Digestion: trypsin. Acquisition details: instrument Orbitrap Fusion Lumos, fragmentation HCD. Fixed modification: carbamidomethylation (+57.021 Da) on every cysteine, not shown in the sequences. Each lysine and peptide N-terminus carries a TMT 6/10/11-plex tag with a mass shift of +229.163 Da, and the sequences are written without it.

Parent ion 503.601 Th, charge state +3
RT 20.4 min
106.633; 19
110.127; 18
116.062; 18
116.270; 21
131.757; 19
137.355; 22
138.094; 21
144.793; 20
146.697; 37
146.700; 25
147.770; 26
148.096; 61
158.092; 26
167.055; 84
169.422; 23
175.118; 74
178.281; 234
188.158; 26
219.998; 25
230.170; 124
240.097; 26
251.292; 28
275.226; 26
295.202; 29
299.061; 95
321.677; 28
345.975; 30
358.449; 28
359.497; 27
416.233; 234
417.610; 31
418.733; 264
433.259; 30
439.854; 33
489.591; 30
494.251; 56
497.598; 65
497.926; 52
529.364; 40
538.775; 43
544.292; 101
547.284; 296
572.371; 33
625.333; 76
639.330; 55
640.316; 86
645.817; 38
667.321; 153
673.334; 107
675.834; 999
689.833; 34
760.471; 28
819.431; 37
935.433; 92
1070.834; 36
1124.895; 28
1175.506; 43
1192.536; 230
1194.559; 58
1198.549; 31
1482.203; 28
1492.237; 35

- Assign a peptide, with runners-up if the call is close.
  1. ADQESCKGR, probability 0.99

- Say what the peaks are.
  m/z 175.12: y1
m/z 295.20: y3^2
m/z 418.73: y5^2
m/z 547.28: y7^2
m/z 416.23: b2
m/z 544.29: b3
m/z 673.33: b4
m/z 639.33: b7^2
m/z 158.09: y1-17
m/z 572.37: y3-17
m/z 819.43: y5-17
m/z 538.78: y7-17^2
m/z 497.60: parent-18^3
m/z 497.93: parent-17^3
m/z 230.17: cleaved tag

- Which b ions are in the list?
  b2, b3, b4 and b7.

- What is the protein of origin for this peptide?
  Homeobox protein SEBOX (VTN, A0A8I3N567, Canis lupus), residues 19 to 27.

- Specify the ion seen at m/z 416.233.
  The peak at m/z 416.233 is the ion b2, which here means the first 2 residues (AD), charge 1+.

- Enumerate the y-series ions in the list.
  y1, y3, y5 and y7.